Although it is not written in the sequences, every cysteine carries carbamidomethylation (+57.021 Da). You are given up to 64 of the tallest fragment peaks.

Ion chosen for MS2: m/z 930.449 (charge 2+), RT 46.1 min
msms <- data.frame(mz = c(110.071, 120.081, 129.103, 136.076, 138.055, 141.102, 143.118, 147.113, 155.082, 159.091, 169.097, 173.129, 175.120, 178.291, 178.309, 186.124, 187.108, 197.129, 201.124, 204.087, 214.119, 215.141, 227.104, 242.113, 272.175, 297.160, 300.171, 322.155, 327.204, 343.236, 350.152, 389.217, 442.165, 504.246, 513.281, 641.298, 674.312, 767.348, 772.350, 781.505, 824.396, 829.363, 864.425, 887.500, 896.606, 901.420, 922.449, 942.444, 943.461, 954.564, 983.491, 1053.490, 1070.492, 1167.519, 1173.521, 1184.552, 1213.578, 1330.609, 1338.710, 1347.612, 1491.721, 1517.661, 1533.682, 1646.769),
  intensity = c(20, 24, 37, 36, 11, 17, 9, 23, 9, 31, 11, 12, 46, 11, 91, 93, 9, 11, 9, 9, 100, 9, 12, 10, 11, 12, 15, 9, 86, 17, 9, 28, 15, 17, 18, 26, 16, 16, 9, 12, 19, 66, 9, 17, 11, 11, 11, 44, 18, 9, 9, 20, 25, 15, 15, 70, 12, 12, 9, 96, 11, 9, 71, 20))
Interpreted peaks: {"y1": 175.120, "y3": 389.217, "y4": 504.246, "y5": 641.298, "y6": 772.350, "y7": 829.363, "y8": 942.444, "y9": 1070.492, "y10": 1184.552, "y11": 1347.612, "y11^2": 674.312, "y12": 1533.682, "y12^2": 767.348, "y13": 1646.769, "b2": 214.119, "b3": 327.204, "b4": 513.281, "y9-17": 1053.490, "y10-17": 1167.519, "y11-17": 1330.609, "y14-18^2": 864.425, "b7-17": 901.420, "a2": 186.124, "internal LW-28": 272.175, "internal LW": 300.171, "internal WY-28": 322.155, "internal WY": 350.152, "immonium H": 110.071, "immonium Y": 136.076, "immonium W": 159.091}
Rank 1: NVLWYNQLGMHDVDR
Probability correct: 99%
PTMs: none
Formula: C82H122N24O24S
Theoretical neutral mass: 1858.8785 Da
Cleavages seen: 12 of 14
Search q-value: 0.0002
Measured neutral mass: 1858.883 Da
Residues the ladder does not order: N1-V2, V13-D14

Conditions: The proteins underwent trypsin digestion. Which instrument and fragmentation? Orbitrap Fusion Lumos and HCD.